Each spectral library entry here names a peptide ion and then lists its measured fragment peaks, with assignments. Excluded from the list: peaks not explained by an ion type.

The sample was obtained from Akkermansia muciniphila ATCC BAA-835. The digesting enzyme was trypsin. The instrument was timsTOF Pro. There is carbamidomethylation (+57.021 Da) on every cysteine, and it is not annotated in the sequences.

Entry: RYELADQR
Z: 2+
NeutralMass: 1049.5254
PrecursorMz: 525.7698
mz_array: [1050.532, 748.359, 303.177, 731.334, 633.334, 894.430, 602.322, 562.296, 449.213, 876.413]
intensity_array: [100, 20, 14, 2, 2, 2, 1, 1, 1, 1]
ion: ["prec", "b6", "y2", "b6-NH3", "b5", "y7", "y5", "b4", "b3", "b7"]
How sure: 99%

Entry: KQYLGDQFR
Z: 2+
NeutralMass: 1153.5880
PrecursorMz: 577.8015
mz_array: [1154.594, 898.437, 622.291, 735.373, 1026.496, 450.245, 547.261, 505.238, 305.156, 257.163, 605.263, 405.212, 816.386]
intensity_array: [100, 25, 13, 11, 10, 9, 2, 2, 2, 2, 1, 1, 1]
ion: ["prec", "y7", "y5", "y6", "y8", "y3", "y4-H2O", "y8-NH3^2", "y2-NH3", "b2", "y5-NH3", "int. QYL", "b7-NH3"]
How sure: 99%